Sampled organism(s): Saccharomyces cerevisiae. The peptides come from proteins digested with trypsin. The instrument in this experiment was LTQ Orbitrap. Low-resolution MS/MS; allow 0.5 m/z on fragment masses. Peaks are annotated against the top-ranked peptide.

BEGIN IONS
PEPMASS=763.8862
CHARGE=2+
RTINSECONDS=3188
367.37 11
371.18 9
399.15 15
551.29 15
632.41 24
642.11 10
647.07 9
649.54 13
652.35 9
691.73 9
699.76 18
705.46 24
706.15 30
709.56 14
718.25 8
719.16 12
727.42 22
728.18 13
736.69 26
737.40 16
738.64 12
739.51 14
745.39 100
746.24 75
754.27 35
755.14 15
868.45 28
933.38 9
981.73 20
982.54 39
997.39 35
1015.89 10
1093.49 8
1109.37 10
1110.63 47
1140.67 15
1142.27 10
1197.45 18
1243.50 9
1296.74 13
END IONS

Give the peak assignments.
367.37 = y3 +TLK[+6.0201], 652.35 = y6 +GEV, 739.51 = y7 +S, 868.45 = y8 +E, 982.54 = y9 +N, 1110.63 = y10 +Q, 1093.49 = y10-NH3, 399.15 = b4-H2O, 642.11 = b6-NH3, 1243.50 = b12-H2O

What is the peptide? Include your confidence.
1. ESTVQNESGEVTLK[+6.0201] (very high)

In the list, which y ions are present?
y3, y6, y7, y8, y9 and y10.

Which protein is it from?
RNA-binding protein NAB6 (NAB6, Q03735), residues 822 to 835.

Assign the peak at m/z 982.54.
That peak, m/z 982.54, is y9: the last 9 residues (NESGEVTLK), charge 1+.